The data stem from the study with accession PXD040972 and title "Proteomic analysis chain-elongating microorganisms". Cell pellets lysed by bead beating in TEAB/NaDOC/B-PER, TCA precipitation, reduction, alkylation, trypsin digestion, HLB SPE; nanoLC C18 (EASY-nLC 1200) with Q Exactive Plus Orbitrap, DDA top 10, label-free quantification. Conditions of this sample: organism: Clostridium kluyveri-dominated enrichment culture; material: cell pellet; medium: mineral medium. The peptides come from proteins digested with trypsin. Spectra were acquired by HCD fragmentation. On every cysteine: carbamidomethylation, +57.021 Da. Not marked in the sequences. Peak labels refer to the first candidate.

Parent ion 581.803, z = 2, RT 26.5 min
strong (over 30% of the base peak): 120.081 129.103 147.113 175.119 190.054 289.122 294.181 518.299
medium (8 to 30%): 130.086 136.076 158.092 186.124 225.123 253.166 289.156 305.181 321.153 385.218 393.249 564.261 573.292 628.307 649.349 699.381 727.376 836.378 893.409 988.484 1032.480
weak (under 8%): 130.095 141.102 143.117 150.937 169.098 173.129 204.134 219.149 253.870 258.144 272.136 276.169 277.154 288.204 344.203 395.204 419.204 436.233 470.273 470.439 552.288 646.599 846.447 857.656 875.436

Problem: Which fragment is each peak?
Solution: immonium F (120.081), y1-17 (158.092), y1 (175.119), b2-17 (253.166), y2-17 (272.136), y2 (289.156), b3 (385.218), y3-17 (419.204), y3 (436.233), p-17^2+ (573.292), b5 (628.307), y5 (649.349), a6 (699.381), b6 (727.376), y7 (893.409), b8 (988.484), y8-17 (1032.480)

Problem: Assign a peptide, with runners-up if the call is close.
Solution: IRDENVFNR (99%)

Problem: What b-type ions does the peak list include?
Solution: b3, b5, b6 and b8.